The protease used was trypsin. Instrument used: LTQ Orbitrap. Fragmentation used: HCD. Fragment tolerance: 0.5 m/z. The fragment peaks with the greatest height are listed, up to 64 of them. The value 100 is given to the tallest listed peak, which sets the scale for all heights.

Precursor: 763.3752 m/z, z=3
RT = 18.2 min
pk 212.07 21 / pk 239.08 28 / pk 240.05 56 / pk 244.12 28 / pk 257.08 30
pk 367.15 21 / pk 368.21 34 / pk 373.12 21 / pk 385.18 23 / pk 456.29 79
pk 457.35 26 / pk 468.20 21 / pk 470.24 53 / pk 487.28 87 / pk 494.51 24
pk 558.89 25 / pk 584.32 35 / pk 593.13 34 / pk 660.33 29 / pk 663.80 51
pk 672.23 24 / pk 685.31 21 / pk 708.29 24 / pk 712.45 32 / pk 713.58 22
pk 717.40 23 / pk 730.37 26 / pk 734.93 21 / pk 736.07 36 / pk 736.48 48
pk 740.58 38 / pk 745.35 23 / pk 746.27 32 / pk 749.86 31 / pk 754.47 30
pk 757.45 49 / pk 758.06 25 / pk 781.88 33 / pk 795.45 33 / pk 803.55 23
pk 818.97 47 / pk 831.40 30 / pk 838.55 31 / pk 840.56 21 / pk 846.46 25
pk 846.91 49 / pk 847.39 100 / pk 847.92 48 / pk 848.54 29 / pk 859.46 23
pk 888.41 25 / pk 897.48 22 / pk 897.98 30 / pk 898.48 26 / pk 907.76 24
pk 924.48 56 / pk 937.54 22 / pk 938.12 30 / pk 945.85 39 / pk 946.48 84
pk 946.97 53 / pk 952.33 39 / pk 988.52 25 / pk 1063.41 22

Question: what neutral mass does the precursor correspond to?
The value is 2287.104 Da, the product of (m/z − 1.00728) and 3.

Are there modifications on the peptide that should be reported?
Yes, the peptide carries oxidation on M13.

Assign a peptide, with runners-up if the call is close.
  QQQQNVEDAMKEM[+15.9949]QKPLAR (0.99)

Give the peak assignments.
239.08	b2-H2O
257.08	b2
367.15	b3-H2O or y9-H2O^3+
373.12	y9^3+
385.18	b3
456.29	y4
457.35	y4 isotope
558.89	y9^2+
584.32	y5
660.33	y11^2+
708.29	b6-H2O or y12-H2O^2+
712.45	y6
717.40	y12^2+
757.45	p-H2O^3+
781.88	y13^2+
831.40	y14^2+
859.46	y7
888.41	y15^2+
952.33	y16^2+ or b8-H2O
988.52	y8

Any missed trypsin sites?
1 missed, following K11.

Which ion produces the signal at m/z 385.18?
The ion at m/z 385.18 is b3, corresponding to the first 3 residues (QQQ), charge 1+.

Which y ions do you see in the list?
y4, y5, y6, y7, y8, y9, y11, y12, y13, y14 and y15.